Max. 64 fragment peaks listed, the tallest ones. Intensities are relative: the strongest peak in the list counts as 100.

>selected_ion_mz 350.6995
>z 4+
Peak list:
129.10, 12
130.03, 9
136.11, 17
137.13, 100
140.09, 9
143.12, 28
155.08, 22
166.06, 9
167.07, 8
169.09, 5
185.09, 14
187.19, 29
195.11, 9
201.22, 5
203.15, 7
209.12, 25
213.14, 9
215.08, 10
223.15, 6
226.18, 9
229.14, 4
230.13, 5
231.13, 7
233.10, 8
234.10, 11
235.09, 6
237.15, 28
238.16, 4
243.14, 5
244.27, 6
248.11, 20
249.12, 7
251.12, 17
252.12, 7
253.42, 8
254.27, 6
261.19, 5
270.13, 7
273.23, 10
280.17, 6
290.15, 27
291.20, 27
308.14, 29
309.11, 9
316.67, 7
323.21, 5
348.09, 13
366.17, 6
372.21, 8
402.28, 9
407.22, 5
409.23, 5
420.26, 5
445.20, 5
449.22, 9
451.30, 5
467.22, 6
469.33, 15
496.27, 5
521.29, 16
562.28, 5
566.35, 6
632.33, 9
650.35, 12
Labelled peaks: {"y1": 155.08, "y2": 291.20, "y3": 420.26, "y4": 521.29, "y5": 650.35, "b3": 308.14, "b4": 407.22, "y1-H2O": 137.13, "y2-H2O": 273.23, "y3-H2O": 402.28, "y5-H2O": 632.33, "b3-H2O": 290.15, "a2": 143.12, "a3": 280.17}
Peptide: GIHVETLETEK(+8)K(+8)
Confidence: secure
Modifications: a heavy SILAC label on K11 and a heavy SILAC label on K12
Monoisotopic mass: 1398.7689 Da
Intensity explained: 40%
Bonds covered: 7 of 11
Source protein: Poly(A)-specific ribonuclease PARN (PARN, O95453)
Protein's organism: Homo sapiens
Observed mass: 1398.769 Da

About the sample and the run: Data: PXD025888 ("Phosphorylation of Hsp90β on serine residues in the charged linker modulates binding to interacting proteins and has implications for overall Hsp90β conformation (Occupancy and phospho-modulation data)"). The sample material stems from Homo sapiens. Spectrometer: Orbitrap Fusion. Fragments were measured at unit resolution, so match them within 0.5 m/z.